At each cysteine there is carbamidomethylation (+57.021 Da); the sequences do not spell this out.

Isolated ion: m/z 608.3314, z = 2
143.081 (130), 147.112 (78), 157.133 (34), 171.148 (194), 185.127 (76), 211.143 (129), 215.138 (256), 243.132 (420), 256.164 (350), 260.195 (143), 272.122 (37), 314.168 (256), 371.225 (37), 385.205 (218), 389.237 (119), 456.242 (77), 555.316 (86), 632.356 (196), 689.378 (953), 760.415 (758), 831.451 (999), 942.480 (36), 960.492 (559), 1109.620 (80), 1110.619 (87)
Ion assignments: 831.45 y9 | 689.38 y7 | 760.42 y8 | 960.49 y10 | 243.13 int. LE | 256.16 b3 | 215.14 int. LE-CO | 314.17 int. ALE | 385.21 b4 | 632.36 y6 | 260.20 y2 | 143.08 b2 | 389.24 y3 | 147.11 y1 | 456.24 b5 | 185.13 int. AL | 272.12 int. EAA | 371.23 y3-H2O | 942.48 y10-H2O | 157.13 int. AL-CO
Leading candidate: AALEAAGGSVELK
Confidence: secure
Other contenders: nothing close
Modified residues: none; Formula: C52H90N14O19; Calculated monoisotopic mass: 1214.6507 Da; Precursor mass error: -2.0 ppm; Cleavages seen: 9 of 12; Measured neutral mass: 1214.648 Da

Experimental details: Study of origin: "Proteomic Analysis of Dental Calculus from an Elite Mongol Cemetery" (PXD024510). Shotgun palaeoproteomics of ancient human dental calculus from Mongol-era elite individuals in permafrost burials was used to detect dietary proteins, especially milk proteins from yak, horse, cattle and sheep/goat. Calculus from 11 adult individuals was analysed, one run per individual, with no experimental groups. Sample conditions: organism: Homo sapiens; material: dental calculus (archaeological); extract: SP3 protein extraction, trypsin digest. Digested with trypsin.